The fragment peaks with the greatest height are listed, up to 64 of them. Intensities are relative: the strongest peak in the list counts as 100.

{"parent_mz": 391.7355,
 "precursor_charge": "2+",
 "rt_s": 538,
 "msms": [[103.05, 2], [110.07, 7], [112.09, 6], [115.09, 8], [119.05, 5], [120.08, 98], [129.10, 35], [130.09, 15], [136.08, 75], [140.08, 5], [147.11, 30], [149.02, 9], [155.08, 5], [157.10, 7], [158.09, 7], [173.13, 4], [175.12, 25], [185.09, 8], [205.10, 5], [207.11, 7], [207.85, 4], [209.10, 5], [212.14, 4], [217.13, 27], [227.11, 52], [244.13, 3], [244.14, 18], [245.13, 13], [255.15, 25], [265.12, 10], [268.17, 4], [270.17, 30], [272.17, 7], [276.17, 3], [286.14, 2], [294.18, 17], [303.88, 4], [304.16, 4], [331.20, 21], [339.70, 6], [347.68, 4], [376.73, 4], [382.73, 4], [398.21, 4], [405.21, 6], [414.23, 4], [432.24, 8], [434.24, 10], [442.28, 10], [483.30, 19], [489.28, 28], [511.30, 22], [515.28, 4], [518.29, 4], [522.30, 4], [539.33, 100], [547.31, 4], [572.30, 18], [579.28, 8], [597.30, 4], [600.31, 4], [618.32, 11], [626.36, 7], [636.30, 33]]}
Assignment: SRPGIPR
Confidence in the match: 98%
Mods: none
Formula: C33H59N13O9
Theoretical neutral mass: 781.4559 Da
Source protein: Unconventional myosin-XVIIIb (MYO18B, Q8IUG5)
Organism: Homo sapiens
Order taken from the database: S1-R2
Labelled peaks: 112.09: imm. R-NH3 | 158.09: y1-NH3 | 175.12: y1 | 227.11: b2-NH3 | 244.14: b2 | 255.15: y2-NH3 | 268.17: int. PGI | 270.17: y5²⁺ | 272.17: y2 | 339.70: y6-NH3²⁺ | 382.73: parent-H2O²⁺ | 398.21: b4 | 442.28: y4 | 483.30: a5 | 511.30: b5 | 522.30: y5-NH3 | 539.33: y5
Apparently also in the isolation window: FGM[Oxidation]TPSK (2+, m/z 392.19): 147.11: y1 | 205.10: b2 | 331.20: y3 | 432.24: y4 | 579.28: y5 | 636.30: y6

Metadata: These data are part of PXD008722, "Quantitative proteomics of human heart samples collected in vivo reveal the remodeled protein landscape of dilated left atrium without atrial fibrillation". The sample material stems from Homo sapiens. Proteins were cut into peptides with trypsin. Mass spectrometer Q Exactive, fragmentation HCD.